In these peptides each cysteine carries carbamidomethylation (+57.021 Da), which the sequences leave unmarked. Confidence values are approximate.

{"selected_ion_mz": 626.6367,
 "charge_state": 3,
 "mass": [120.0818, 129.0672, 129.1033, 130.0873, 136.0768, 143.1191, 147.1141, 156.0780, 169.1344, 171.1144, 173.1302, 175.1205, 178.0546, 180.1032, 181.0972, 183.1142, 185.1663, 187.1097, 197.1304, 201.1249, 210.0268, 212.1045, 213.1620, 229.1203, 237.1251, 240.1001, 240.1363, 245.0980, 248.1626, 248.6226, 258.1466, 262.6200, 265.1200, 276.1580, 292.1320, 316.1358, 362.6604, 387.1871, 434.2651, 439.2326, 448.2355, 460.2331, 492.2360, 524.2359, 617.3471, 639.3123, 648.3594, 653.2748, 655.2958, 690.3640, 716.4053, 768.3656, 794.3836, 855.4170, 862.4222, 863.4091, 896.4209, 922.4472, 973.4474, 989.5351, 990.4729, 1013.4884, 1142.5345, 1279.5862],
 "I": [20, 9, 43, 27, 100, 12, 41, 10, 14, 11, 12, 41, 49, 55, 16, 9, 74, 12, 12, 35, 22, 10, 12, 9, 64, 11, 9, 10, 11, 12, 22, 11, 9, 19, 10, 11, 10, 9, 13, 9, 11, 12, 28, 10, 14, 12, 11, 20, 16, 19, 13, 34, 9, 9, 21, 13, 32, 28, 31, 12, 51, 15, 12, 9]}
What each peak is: 147.11: y1, 276.16: y2, 492.24: y4, 655.30: y5, 855.42: y7, 1013.49: y9, 1142.53: y10, 1279.59: y11, 213.16: b2, 129.10: y1-18, 130.09: y1-17, 258.15: y2-18, 387.19: y3-18, 185.17: a2, 316.14: int(PM[Oxidation]A), 524.24: int(PM[Oxidation]AAH), 653.27: int(PM[Oxidation]AAHE), 136.08: immonium Y
Possible identities:
#1 LVPM[Oxidation]AAHEASSLYSEEK 0.99
Chemical formula: C81H128N20O29S; Error: +0.3 ppm; Cleavages seen: 9 of 16; Protein match: Tyrosine-protein phosphatase non-receptor type 23 (PTPN23, Q9H3S7); Residues the ladder does not order: L1-V2, P3-A6, A9-S10, S11-L12, S14-E15

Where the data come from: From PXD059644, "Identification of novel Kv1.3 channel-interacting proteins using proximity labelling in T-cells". Sample organism: Homo sapiens. Conditions of this sample: strain: Jurkat clone E6-1; material: cells; medium: RPMI-1640 with 10% FBS. Proteolysis was carried out with trypsin. The peptides were measured on Q Exactive. The peak lists were processed by MaxQuant, which moves fragments of known charge to their 1+ m/z.